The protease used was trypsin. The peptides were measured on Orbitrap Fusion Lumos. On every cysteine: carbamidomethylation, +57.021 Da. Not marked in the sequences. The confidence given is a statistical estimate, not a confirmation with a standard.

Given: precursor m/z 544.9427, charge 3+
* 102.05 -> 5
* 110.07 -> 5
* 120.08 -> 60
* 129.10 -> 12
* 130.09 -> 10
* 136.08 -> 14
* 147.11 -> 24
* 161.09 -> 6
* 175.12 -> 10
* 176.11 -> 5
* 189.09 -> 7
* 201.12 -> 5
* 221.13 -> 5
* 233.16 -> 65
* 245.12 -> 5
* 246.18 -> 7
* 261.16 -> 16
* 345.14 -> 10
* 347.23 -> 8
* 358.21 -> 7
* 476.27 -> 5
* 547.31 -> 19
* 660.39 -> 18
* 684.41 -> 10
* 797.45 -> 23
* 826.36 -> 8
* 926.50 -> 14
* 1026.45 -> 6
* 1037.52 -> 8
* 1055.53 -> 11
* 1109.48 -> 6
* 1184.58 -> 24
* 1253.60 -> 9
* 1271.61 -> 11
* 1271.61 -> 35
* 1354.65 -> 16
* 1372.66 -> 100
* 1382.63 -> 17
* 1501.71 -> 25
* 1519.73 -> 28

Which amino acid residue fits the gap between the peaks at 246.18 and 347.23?
Peak-to-peak difference 101.05; matches threonine (T), residue mass 101.05.

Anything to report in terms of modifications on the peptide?
Negative.

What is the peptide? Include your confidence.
{"LFTSEEEHLAETVK": "99%"}

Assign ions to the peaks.
147.11 y1; 246.18 y2; 347.23 y3; 476.27 y4; 547.31 y5; 660.39 y6; 797.45 y7; 926.50 y8; 1055.53 y9; 1184.58 y10; 1271.61 y11; 1372.66 y12; 1519.73 y13; 261.16 b2; 129.10 y1-H2O; 130.09 y1-NH3; 1037.52 y9-H2O; 1253.60 y11-H2O; 1354.65 y12-H2O; 1501.71 y13-H2O; 233.16 a2; 161.09 internal-TS-CO; 189.09 internal-TS; 201.12 internal-TV; 102.05 imm. E; 110.07 imm. H; 120.08 imm. F

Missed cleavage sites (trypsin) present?
Zero missed sites.

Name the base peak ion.
m/z 1372.66 is assigned as y12, that is, the last 12 residues (TSEEEHLAETVK), charge 1+.

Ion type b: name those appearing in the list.
b2.

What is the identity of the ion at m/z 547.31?
Identity of m/z 547.31: y5 - the last 5 residues (AETVK), charge 1+.